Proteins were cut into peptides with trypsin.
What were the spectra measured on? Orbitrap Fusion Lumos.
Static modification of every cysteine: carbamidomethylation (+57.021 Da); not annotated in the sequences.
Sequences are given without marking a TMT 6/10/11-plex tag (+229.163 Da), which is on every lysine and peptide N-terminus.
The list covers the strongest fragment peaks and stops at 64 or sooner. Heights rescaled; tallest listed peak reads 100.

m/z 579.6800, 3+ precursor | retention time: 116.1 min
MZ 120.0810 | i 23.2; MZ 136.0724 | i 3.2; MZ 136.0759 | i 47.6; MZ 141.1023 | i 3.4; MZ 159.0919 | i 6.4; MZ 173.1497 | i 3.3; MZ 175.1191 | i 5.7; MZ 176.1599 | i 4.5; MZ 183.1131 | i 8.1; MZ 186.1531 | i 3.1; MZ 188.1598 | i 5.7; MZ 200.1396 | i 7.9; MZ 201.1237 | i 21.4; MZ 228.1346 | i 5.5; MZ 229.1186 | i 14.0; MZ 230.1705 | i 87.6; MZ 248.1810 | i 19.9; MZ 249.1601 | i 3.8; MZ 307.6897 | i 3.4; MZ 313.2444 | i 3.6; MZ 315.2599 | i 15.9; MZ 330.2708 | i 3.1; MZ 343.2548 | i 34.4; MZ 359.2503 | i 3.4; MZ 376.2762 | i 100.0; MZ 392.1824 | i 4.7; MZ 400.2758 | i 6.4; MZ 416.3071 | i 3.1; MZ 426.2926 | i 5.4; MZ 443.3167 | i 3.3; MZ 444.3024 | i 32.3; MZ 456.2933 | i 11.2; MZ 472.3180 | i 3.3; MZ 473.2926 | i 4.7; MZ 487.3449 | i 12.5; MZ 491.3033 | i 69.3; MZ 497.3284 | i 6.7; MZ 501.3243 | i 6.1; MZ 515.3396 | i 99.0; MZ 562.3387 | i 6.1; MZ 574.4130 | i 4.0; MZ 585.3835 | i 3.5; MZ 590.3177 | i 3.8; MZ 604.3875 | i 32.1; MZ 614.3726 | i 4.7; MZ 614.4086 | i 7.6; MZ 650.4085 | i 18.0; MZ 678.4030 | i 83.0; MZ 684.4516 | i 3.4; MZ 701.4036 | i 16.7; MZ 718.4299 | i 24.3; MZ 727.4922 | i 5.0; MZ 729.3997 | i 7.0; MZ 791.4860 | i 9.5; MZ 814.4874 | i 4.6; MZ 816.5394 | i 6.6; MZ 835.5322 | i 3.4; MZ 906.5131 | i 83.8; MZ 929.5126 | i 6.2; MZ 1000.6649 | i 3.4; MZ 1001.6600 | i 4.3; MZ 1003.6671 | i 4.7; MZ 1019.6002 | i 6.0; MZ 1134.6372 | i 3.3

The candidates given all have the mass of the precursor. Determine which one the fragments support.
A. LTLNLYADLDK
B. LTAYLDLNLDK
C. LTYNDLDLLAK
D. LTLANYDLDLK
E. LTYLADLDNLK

B, peptide LTAYLDLNLDK. Matched b and y ions: 5 for A, 11 for B, 3 for C, 4 for D and 8 for E.

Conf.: firm
Matched peaks:
ion	m/z
immonium Y	136.0759
int(LN-CO)	200.1396
int(LD-CO)	201.1237
int(LN)	228.1346
int(LD)	229.1186
tag ion	230.1705
a1	315.2599
b1	343.2548
y1-NH3	359.2503
y1	376.2762
int(YLD)	392.1824
a2	416.3071
b2-H2O	426.2926
b2	444.3024
y2-H2O	473.2926
a3	487.3449
y2	491.3033
b3-H2O	497.3284
b3	515.3396
y3	604.3875
a4	650.4085
b4	678.4030
y4-NH3	701.4036
y4	718.4299
b5	791.4860
y5-NH3	814.4874
b6	906.5131
y6-NH3	929.5126
b7	1019.6002
Probably mixed in: TVALLLEAGADPALR [z=3] - y1 175.1191, y4 456.2933, b3 501.3243, b4 614.4086, b5 727.4922